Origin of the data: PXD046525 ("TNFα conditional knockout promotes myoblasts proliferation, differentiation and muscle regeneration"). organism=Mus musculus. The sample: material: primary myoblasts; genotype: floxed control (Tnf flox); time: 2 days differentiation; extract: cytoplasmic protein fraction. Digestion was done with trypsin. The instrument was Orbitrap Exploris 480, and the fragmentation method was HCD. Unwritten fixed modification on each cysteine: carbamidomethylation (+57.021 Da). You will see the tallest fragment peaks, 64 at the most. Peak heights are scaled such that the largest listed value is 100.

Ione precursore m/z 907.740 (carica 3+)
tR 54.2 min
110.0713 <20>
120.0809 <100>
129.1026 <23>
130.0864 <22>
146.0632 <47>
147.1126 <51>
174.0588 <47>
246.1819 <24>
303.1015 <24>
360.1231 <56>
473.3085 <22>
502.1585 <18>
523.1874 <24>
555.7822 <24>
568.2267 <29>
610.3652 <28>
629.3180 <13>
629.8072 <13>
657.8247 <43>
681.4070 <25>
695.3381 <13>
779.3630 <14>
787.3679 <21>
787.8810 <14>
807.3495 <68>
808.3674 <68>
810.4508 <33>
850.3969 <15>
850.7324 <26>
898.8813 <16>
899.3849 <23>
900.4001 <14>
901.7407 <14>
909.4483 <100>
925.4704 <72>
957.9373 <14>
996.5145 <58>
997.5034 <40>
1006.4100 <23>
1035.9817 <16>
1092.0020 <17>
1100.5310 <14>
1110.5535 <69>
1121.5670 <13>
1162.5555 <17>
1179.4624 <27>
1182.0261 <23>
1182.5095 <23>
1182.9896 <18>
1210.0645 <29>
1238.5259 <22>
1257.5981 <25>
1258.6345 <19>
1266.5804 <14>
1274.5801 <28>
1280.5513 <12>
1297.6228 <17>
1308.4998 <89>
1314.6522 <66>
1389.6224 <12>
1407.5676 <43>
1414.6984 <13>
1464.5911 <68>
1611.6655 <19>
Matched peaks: 110.07 (imm. H), 120.08 (imm. F), 129.10 (y1-H2O), 130.09 (y1-NH3), 146.06 (a1), 147.11 (y1), 174.06 (b1), 246.18 (y2), 303.10 (b2), 360.12 (b3), 473.31 (y4), 502.16 (int. PCDE), 523.19 (b4), 555.78 (y10(2+)), 610.37 (y5), 629.32 (y11(2+)), 657.82 (y12(2+)), 681.41 (y6), 807.35 (b6), 810.45 (y7), 898.88 (b15(2+)), 899.38 (b15(2+) M+1), 900.40 (y16-H2O(2+)), 901.74 (precursor-H2O(3+)), 925.47 (y8), 957.94 (y17(2+)), 996.51 (y9), 1035.98 (y18(2+)), 1110.55 (y10), 1179.46 (b9), 1210.06 (y21(2+)), 1238.53 (b21(2+)), 1274.58 (y22(2+)), 1297.62 (y12-NH3), 1308.50 (b10), 1314.65 (y12), 1407.57 (b11), 1464.59 (b12), 1611.67 (b13)
Candidates, best first:
- (+42.01)-MEGYQRPCDEVGFNADEAHNIVK (almost certain)
PTMs: acetylation on the N-terminus
Formula: C115H173N33O40S2
Monoisotopic mass: 2720.1959 Da
Matched intensity: 70%
Backbone bonds with an ion: 19 of 22
Source protein: Dynein light chain Tctex-type 3 (Dynlt3, P56387)
Location: 1-23
Protein's organism: Mus musculus
Neutral mass: 2720.198 Da